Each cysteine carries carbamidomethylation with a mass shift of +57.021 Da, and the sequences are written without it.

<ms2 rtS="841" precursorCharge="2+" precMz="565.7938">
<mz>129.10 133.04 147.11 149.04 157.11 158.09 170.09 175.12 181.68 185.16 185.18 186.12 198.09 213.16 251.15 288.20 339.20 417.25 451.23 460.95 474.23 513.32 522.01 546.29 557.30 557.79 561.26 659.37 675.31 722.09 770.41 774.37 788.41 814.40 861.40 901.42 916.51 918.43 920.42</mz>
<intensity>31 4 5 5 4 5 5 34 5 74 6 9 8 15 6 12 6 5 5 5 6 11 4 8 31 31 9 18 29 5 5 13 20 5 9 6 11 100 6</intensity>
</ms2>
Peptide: VIGSVNSSPDR
Match confidence: very strong, 99%
Elemental formula: C46H79N15O18
Precursor mass error: +0.3 ppm
Explained intensity: 53%
Bond coverage: 7 of 10
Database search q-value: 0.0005
From protein: Vitellogenin-like protein (D6PX30)
Precursor neutral mass: 1129.573 Da
Order not fixed by the main ion series: V1-I2, S8-D10
Fragment ions: 158.09 is y1-NH3; 175.12 is y1; 185.16 is a2; 213.16 is b2; 339.20 is b4-H2O; 474.23 is y4; 561.26 is y5; 675.31 is y6; 774.37 is y7; 861.40 is y8; 918.43 is y9

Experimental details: Digestion was done with trypsin. The instrument used was Q Exactive HF.